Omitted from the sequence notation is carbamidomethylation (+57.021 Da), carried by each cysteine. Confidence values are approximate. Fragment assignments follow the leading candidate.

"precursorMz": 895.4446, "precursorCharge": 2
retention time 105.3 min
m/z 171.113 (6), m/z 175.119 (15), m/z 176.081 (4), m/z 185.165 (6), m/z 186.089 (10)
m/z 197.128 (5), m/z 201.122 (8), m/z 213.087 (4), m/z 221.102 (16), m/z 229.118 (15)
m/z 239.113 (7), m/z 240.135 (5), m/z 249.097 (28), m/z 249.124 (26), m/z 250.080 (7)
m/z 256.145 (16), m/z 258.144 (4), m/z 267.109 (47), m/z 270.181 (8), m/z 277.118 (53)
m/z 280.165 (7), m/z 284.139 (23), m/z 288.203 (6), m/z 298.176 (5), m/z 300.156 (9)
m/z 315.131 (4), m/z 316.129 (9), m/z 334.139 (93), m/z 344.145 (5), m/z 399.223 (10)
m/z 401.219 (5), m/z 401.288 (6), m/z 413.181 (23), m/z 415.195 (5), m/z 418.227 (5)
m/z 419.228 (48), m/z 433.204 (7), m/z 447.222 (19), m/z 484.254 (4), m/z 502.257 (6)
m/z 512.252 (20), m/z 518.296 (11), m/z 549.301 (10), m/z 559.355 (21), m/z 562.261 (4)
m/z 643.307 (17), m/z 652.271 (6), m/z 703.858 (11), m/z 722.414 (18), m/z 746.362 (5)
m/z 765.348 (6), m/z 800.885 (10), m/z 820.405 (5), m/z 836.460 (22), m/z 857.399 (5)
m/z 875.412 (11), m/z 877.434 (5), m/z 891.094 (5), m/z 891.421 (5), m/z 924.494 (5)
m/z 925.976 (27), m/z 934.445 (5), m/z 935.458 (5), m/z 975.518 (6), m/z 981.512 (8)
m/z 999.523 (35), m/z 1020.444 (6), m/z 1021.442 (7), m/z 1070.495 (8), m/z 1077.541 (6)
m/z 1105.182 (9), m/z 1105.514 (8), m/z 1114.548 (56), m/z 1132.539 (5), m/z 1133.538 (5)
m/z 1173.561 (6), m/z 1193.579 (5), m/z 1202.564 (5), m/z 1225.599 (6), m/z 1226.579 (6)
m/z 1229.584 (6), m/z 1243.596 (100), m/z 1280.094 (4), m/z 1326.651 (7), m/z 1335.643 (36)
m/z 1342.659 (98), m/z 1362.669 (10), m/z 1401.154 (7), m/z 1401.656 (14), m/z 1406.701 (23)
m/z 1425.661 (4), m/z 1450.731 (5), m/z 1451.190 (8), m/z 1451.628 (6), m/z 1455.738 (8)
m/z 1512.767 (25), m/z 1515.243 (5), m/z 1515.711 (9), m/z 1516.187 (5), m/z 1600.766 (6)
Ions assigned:
internal GI: 171.11
y1: 175.12
internal VE-CO: 201.12
internal VE: 229.12
a2: 249.12
internal GIV: 270.18
b2: 277.12
y2: 288.20
internal EGI: 300.16
b3-H2O: 316.13
b3: 334.14
internal VED: 344.15
internal EGIV: 399.22
y3: 401.29
a4: 419.23
b4: 447.22
y5: 559.36
y6: 722.41
y7: 836.46
y8-H2O: 981.51
y8: 999.52
y9: 1114.55
y10: 1243.60
y11: 1342.66
y12: 1455.74
y13: 1512.77
Proposed sequence: FEGIVEDYNYGTLLR with an M+1 precursor
Certainty: 90%
Could also be: -
Molecular formula: C82H121N19O26; Bond coverage: 12 of 14
Looks chimeric with: EHPWEVMPDLYFYRDPEEIEKEEQAAAEK, charge 4, m/z 895.42; its peaks: b2 267.11, y4 418.23, y7 746.36, y8 875.41, y10 1132.54, y14 1600.77

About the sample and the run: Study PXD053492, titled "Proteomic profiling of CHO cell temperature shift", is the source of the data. The sample under study is from Cricetulus griseus. The study asks how lowering culture temperature changes the proteome of a monoclonal antibody-producing CHO-K1 cell line. Shake-flask cultures were grown at 37 °C, and after 48 h some flasks were shifted to 31 °C while the others stayed at 37 °C. Cells were sampled for label-free LC-MS/MS proteomics. Sample conditions: strain: CHO-K1 (monoclonal antibody producing); material: cells; medium: SFM-II; treatment: temperature shift to 31 °C. The proteins were cleaved with trypsin. Run on Orbitrap Eclipse, fragmented with HCD.